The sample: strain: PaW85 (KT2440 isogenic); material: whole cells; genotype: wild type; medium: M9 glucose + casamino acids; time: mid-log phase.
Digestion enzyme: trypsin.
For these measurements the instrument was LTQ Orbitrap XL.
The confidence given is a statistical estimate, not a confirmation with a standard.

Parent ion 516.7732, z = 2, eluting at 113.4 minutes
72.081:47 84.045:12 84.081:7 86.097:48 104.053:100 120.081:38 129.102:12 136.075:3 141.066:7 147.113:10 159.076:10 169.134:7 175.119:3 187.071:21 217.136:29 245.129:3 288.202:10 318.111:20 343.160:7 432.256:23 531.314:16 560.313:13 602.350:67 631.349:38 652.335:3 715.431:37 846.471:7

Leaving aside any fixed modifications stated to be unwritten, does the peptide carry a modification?
No, none to report.

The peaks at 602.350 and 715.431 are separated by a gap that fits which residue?
The residue matching the gap of 113.081 is leucine or isoleucine (L/I), residue mass 113.084.

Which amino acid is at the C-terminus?
Lysine (K)

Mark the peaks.
y1 = 147.113, y5 = 531.314, y6 = 602.350, y7 = 715.431, y8 = 846.471, b2 = 187.071, b3 = 318.111, y1-H2O = 129.102, a2 = 159.076, int(ML-CO) = 217.136, int(ML) = 245.129, int(AAEA) = 343.160, imm(E-H2O) = 84.045, imm(K-NH3) = 84.081, imm(L/I) = 86.097, imm(M) = 104.053

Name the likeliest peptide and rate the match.
ADMLAAEALK 99%